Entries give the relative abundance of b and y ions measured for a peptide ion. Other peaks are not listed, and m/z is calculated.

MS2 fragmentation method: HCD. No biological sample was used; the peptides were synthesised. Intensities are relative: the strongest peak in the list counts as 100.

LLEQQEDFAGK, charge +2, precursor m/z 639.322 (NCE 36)
147.113 (20) [y1]
204.134 (92) [y2]
227.175 (100) [b2]
275.171 (77) [y3]
356.218 (15) [b3]
397.688 (1) [y7++]
422.240 (86) [y4]
461.717 (2) [y8++]
484.277 (3) [b4]
537.267 (60) [y5]
612.335 (1) [b5]
666.309 (64) [y6]
794.368 (38) [y7]
922.427 (21) [y8]
1051.469 (60) [y9]
1164.553 (11) [y10]

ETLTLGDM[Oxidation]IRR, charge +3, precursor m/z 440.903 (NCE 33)
175.119 (34) [y1]
222.656 (2) [y3++]
231.098 (11) [b2]
296.173 (34) [y4++]
331.220 (2) [y2]
353.687 (4) [y5++]
382.198 (79) [y6++]
438.740 (77) [y7++]
489.263 (100) [y8++]
545.805 (34) [y9++]
596.329 (7) [y10++]
763.388 (4) [y6]

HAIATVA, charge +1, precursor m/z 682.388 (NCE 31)
189.123 (2) [y2]
209.103 (100) [b2]
290.171 (2) [y3]
322.187 (60) [b3]
393.224 (42) [b4]
474.292 (3) [y5]
494.272 (25) [b5]
593.341 (21) [b6]

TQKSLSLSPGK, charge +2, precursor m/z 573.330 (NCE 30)
147.113 (25) [y1]
204.134 (10) [y2]
230.114 (84) [b2]
294.671 (2) [y6++]
301.187 (100) [y3]
351.213 (2) [y7++]
358.208 (10) [b3]
388.219 (29) [y4]
394.729 (13) [y8++]
445.241 (12) [b4]
458.777 (51) [y9++]
501.303 (9) [y5]
522.806 (8) [y10++]
558.325 (8) [b5]
588.335 (29) [y6]
645.357 (4) [b6]
701.419 (22) [y7]
758.441 (6) [b7]
788.451 (81) [y8]
845.473 (16) [b8]
916.546 (83) [y9]
942.525 (2) [b9]
999.547 (3) [b10]

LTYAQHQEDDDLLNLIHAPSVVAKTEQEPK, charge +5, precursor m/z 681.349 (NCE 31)
147.113 (24) [y1]
187.108 (3) [y3++]
215.139 (79) [b2]
244.166 (100) [y2]
430.230 (11) [y7++]
465.748 (13) [y8++]
501.267 (17) [y4]
507.607 (28) [y14+++]
515.282 (10) [y9++]
545.302 (8) [y15+++]
582.996 (4) [y16+++]
621.011 (12) [y17+++]
630.309 (17) [y5]
656.859 (48) [y12++]
658.773 (10) [b11++]
692.378 (46) [y13++]
696.400 (5) [y19+++]
714.357 (3) [b6]
715.315 (6) [b12++]
731.357 (62) [y6]
760.907 (87) [y14++]
817.449 (34) [y15++]
828.879 (6) [b14++]
842.416 (7) [b7]
854.441 (5) [y23+++]
859.452 (27) [y7]
873.991 (12) [y16++]
891.461 (11) [b24+++]
930.489 (39) [y8]
931.013 (24) [y17++]
942.814 (8) [y25+++]
985.500 (5) [y26+++]
987.555 (7) [y18++]
1029.557 (14) [y9]
1044.097 (3) [y19++]
1272.640 (4) [b23++]
1312.711 (46) [y12]
1316.539 (10) [b11]
1383.748 (9) [y13]
1429.623 (4) [b12]
1520.807 (4) [y14]

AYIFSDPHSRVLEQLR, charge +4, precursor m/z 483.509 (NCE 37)
175.119 (6) [y1]
235.108 (9) [b2]
348.192 (1) [b3]
379.888 (5) [y9+++]
412.239 (6) [y10+++]
416.262 (4) [y3]
500.799 (10) [y8++]
545.304 (2) [y4]
569.328 (14) [y9++]
617.854 (100) [y10++]
658.388 (2) [y5]
675.368 (2) [y11++]
718.884 (13) [y12++]
757.457 (3) [y6]
792.418 (14) [y13++]

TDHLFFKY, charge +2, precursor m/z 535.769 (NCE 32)
182.081 (100) [y1]
217.082 (8) [b2]
310.176 (68) [y2]
354.141 (96) [b3]
427.732 (37) [y6++]
445.232 (7) [b7++]
457.245 (14) [y3]
467.225 (74) [b4]
485.245 (10) [y7++]
604.313 (20) [y4]
614.293 (79) [b5]
717.397 (15) [y5]
761.362 (43) [b6]

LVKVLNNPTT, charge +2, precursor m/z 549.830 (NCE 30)
120.066 (19) [y1]
213.160 (52) [b2]
221.113 (12) [y2]
318.166 (100) [y3]
341.255 (21) [b3]
391.250 (23) [b7++]
432.209 (13) [y4]
439.777 (6) [b8++]
440.323 (36) [b4]
490.300 (9) [b9++]
546.252 (6) [y5]
553.407 (21) [b5]
659.336 (2) [y6]
667.450 (11) [b6]
758.404 (3) [y7]
781.493 (46) [b7]
886.499 (25) [y8]
979.594 (3) [b9]
985.568 (4) [y9]

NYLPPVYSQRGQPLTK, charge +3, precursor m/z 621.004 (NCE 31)
147.113 (4) [y1]
248.160 (5) [y2]
278.114 (19) [b2]
391.198 (21) [b3]
458.297 (7) [y4]
589.320 (2) [y10++]
638.854 (2) [y11++]
687.380 (25) [y12++]
735.907 (100) [y13++]
792.449 (11) [y14++]
1177.632 (3) [y10]
1276.701 (2) [y11]
1373.754 (5) [y12]

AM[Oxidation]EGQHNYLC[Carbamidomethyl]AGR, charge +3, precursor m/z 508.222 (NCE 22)
219.080 (17) [b2]
303.178 (5) [y3]
335.634 (2) [b6++]
348.122 (5) [b3]
392.656 (5) [b7++]
463.208 (33) [y4]
474.187 (10) [b8++]
495.732 (5) [y8++]
530.729 (7) [b9++]
576.292 (14) [y5]
588.272 (29) [y10++]
652.794 (100) [y11++]
726.311 (12) [y12++]
739.356 (7) [y6]
853.398 (5) [y7]
947.368 (5) [b8]

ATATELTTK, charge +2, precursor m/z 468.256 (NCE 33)
147.113 (92) [y1]
173.092 (77) [b2]
244.129 (3) [b3]
248.160 (50) [y2]
345.177 (4) [b4]
346.695 (4) [y6++]
349.208 (77) [y3]
462.292 (50) [y4]
591.335 (43) [y5]
692.383 (89) [y6]
763.420 (100) [y7]
864.467 (10) [y8]

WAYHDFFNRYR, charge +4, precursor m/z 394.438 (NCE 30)
175.119 (13) [y1]
304.667 (9) [y4++]
338.182 (6) [y2]
378.201 (19) [y5++]
385.521 (83) [y8+++]
439.876 (14) [y9+++]
451.735 (78) [y6++]
463.555 (14) [y10+++]
509.249 (100) [y7++]
577.778 (79) [y8++]
659.310 (9) [y9++]
902.463 (1) [y6]

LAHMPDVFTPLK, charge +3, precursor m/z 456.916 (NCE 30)
147.113 (21) [y1]
179.128 (3) [y3++]
229.652 (3) [y4++]
260.197 (13) [y2]
303.186 (3) [y5++]
322.187 (54) [b3]
333.157 (28) [b6++]
357.250 (100) [y3]
453.228 (49) [b4]
458.297 (53) [y4]
458.761 (1) [y8++]
605.366 (47) [y5]
628.329 (3) [y11++]
665.308 (54) [b6]
704.434 (11) [y6]
764.376 (37) [b7]
819.461 (3) [y7]
911.444 (5) [b8]
916.514 (10) [y8]
1047.554 (4) [y9]